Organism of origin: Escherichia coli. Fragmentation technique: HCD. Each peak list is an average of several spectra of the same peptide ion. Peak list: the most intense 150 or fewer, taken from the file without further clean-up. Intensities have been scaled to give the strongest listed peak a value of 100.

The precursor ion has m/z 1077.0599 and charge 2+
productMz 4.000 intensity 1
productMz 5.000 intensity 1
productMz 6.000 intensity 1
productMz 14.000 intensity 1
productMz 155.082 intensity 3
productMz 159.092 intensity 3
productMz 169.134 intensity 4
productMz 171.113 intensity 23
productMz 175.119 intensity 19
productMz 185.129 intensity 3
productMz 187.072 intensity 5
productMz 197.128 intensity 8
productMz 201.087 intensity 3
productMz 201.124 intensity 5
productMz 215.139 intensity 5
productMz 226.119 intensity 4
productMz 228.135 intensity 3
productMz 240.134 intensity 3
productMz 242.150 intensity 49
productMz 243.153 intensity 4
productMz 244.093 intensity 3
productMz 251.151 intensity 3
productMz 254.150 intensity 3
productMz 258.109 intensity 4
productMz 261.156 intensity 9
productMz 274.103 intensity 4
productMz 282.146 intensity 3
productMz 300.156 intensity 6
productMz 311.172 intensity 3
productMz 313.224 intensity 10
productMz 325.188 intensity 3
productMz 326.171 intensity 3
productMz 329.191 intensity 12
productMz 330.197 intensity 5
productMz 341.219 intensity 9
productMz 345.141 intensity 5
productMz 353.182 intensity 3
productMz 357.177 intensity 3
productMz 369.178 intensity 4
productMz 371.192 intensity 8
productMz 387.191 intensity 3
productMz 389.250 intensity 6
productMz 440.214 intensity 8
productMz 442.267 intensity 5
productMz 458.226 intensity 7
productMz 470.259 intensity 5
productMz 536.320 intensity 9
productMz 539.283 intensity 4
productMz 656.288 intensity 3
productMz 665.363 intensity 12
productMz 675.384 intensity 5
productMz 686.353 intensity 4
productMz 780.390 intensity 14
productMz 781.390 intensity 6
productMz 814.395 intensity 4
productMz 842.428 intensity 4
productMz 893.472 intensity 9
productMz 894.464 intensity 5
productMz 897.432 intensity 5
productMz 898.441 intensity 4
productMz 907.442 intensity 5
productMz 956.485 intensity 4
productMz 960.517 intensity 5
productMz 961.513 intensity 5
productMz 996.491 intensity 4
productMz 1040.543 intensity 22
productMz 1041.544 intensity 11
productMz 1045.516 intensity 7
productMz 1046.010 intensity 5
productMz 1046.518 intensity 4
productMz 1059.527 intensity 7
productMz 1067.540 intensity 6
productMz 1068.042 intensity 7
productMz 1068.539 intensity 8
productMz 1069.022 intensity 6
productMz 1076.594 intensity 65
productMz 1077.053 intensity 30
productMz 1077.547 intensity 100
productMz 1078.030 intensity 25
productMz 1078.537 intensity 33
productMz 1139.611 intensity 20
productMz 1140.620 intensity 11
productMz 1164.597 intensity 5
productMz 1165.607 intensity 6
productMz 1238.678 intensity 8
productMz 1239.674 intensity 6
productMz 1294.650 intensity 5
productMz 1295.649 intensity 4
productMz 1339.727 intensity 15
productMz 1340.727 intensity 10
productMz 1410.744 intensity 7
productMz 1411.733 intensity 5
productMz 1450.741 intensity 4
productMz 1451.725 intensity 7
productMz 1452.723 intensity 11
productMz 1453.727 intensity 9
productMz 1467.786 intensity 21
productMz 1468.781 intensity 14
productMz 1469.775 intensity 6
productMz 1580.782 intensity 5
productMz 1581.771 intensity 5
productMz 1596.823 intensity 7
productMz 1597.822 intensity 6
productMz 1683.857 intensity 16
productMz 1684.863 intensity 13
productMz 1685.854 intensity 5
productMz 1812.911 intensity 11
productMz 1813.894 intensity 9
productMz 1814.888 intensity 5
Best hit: GLAVESEGATVVFLDEFKNK (almost certain)
PTMs: none | Calculated mass: 2152.1052 Da | Backbone bonds with an ion: 16 of 19 | From protein: Arginine--tRNA ligase (argS, P11875) | Protein's organism: Escherichia coli
Fragment assignments:
  242.150 b3
  1077.053 precursor^2
  171.113 b2
  1040.543 y8
  1467.786 y13
  1139.611 y9
  1683.857 y15
  1339.727 y11
  1468.781 y13 iso1
  780.390 y6
  1684.863 y15 iso1
  665.363 y5
  1812.911 y16
  1041.544 y8 iso1
  1140.620 y9 iso1
  313.224 a4
  1340.727 y11 iso1
  341.219 b4
  1813.894 y16 iso1
  893.472 y7
  536.320 y4
  261.156 y2
  1238.678 y10
  1596.823 y14
  300.156 int. AVE
  389.250 y3
  1597.822 y14 iso1
  1239.674 y10 iso1
  781.390 y6 iso1
  1469.775 y13 iso2
  345.141 int. SEGA
  201.124 int. TV
  470.259 b5
  1685.854 y15 iso2
  894.464 y7 iso1
  442.267 a5
  1814.888 y16 iso2
  187.072 int. EG
  897.432 b10-H2O
  243.153 b3 iso1
  258.109 int. EGA
  842.428 y15^2
  956.485 y17^2
  898.441 b10-H2O iso1
  539.283 b6-H2O
  814.395 b9
  274.103 int. SEG
  185.129 int. LA
  387.191 int. AVES
  282.146 int. AVE-H2O